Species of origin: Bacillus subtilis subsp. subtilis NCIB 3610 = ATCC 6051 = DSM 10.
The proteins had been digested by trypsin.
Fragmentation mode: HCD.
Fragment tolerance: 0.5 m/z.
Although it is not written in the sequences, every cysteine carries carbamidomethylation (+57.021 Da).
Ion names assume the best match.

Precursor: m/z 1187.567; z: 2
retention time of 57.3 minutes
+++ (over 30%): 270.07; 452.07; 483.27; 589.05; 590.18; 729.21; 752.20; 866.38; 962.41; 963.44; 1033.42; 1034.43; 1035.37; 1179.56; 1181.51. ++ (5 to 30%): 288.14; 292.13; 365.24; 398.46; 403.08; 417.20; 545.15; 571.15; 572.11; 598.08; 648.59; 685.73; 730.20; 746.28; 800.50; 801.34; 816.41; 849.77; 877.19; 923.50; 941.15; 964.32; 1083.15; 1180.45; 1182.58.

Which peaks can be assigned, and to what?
{"962.41": "y8", "589.05": "y5", "1033.42": "y9", "729.21": "b7-NH3", "270.07": "b3-H2O", "752.20": "y6", "452.07": "y4", "746.28": "b7", "1180.45": "y10", "730.20": "b7-NH3+i", "877.19": "b8", "571.15": "y5-H2O", "288.14": "b3", "417.20": "b4"}

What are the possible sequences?
1. SSIETNNMGFLFAPLYHSSMK: 99%

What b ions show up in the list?
b3, b4, b7 and b8.

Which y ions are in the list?
y4, y5, y6, y8, y9 and y10.

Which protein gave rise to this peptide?
Anthranilate phosphoribosyltransferase (trpD, P03947), residues 138 to 158.

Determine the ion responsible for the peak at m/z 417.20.
Ion b4 is the peak at m/z 417.20: the first 4 residues (SSIE), charge 1+.